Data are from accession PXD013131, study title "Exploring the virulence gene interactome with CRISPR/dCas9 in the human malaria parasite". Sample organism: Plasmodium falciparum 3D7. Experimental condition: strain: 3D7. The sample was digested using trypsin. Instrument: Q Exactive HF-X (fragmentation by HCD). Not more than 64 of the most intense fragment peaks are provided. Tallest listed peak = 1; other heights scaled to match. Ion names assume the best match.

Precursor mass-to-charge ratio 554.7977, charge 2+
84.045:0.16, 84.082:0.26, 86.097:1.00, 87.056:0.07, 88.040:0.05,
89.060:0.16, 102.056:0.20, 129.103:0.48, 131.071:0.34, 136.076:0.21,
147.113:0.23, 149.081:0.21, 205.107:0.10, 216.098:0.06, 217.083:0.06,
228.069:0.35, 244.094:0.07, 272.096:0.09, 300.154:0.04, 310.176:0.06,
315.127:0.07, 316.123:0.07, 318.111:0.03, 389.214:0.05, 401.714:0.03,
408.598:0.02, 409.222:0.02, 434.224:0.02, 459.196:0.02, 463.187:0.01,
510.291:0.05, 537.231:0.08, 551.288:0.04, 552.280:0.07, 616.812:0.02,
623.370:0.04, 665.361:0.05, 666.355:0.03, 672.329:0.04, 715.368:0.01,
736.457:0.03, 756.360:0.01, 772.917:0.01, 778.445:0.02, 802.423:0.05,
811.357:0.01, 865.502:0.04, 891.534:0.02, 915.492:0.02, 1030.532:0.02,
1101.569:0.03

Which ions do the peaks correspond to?
147.113 y1+, 310.176 y2+, 510.291 y4+, 623.370 y5+, 736.457 y6+, 865.502 y7+, 244.094 b2+, 129.103 y1-H2O+, 87.056 a1+, 216.098 a2+, 84.045 Imm-E-H2O, 84.082 Imm-K-NH3, 86.097 Imm-L/I, 102.056 Imm-E, 136.076 Imm-Y

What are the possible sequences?
  NEEIISIYK, 0.99

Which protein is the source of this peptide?
Uncharacterized protein (PF3D7_1121100, Q8IIF6), residues 708 to 716.

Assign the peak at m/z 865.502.
The ion y7+ gives the peak at m/z 865.502; it corresponds to the last 7 residues (EIISIYK), charge 1+.

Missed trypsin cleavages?
No site was missed.